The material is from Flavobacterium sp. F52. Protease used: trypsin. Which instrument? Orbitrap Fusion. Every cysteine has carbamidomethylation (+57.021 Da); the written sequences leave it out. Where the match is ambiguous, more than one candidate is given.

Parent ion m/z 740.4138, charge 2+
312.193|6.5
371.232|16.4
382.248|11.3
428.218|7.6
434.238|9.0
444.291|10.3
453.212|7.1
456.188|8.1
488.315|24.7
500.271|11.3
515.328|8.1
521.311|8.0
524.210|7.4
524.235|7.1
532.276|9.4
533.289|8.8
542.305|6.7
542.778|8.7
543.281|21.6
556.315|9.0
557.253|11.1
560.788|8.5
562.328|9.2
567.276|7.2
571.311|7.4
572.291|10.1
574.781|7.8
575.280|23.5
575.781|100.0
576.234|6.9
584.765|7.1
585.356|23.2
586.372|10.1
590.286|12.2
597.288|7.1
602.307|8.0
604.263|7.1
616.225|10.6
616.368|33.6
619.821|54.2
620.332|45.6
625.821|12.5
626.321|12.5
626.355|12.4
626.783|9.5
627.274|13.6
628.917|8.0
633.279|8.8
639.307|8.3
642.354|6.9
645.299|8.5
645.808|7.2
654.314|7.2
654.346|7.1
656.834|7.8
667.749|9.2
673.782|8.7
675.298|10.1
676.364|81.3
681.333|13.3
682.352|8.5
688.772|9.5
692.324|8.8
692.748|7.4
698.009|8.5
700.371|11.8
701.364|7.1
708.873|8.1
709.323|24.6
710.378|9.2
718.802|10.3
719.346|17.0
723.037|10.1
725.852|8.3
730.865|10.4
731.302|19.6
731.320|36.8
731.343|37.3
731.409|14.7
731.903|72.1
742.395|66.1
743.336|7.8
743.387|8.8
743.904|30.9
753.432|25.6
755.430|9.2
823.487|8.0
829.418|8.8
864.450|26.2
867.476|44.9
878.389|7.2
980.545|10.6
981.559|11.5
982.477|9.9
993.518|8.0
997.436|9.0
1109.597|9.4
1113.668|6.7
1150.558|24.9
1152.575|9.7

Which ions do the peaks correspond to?
488.315: y4, 616.368: y5, 753.432: y6, 867.476: y7, 434.238: y7(2+), 980.545: y8, 1109.597: y9, 619.821: y10(2+), 676.364: y11(2+), 371.232: b3, 500.271: b4, 864.450: b7, 710.378: b6-NH3, 731.409: parent-H2O(2+), 731.903: parent-NH3(2+)

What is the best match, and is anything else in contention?
KLEEINHQLVTR 99%

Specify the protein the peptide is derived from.
Probable ATP-binding protein YbiT (yheS_1, A0AAC9CY64, Flavobacterium anhuiense), residues 98 to 109 (shared; other genes: 2).

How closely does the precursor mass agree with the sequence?
Using the theoretical m/z of 740.4175, one obtains an error of -5.1 ppm.

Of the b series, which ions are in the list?
b3, b4 and b7.

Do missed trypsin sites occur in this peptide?
Yes; the enzyme missed 1, after K1.